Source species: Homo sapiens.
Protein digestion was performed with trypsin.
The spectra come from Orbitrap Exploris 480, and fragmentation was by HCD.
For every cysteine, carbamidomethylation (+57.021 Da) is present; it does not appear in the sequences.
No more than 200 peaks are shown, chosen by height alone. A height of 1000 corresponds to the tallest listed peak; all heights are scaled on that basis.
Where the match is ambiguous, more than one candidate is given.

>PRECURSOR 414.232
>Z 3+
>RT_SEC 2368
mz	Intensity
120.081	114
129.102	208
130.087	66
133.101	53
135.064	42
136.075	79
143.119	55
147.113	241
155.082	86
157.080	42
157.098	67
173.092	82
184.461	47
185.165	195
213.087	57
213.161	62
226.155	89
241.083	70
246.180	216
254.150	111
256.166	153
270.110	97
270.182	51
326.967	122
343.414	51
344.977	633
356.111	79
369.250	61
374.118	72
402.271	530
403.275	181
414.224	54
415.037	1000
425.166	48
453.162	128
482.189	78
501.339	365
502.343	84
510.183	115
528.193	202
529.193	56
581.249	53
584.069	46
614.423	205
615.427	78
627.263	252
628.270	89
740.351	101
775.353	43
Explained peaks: 147.113 y1 +K, 246.180 y2 +V, 402.271 y4 +GV, 501.339 y5 +V, 614.423 y6 +L, 374.118 b3 +EED, 528.193 b5 +PG, 627.263 b6 +V, 740.351 b7 +L, 129.102 y1-H2O, 130.087 y1-NH3, 241.083 b2-H2O, 356.111 b3-H2O, 453.162 b4-H2O, 510.183 b5-H2O, 155.082 int PG, 157.098 int GV, 185.165 int VL-CO, 213.087 int DP, 213.161 int VL, 254.150 int PGV, 256.166 int VGV, 270.110 int DPG, 270.182 int GVL, 369.250 int GVLV, 403.275 y4 iso1, 502.343 y5 iso1, 529.193 b5 iso1, 615.427 y6 iso1, 628.270 b6 iso1
Rank 1: EEDPGVLVGVVK (confident)
Mods: none; Formula: C55H93N13O19; Bond coverage: 7 of 11; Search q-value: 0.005; Residues whose order the peaks leave open: E1-D3, P4-G5, G9-V10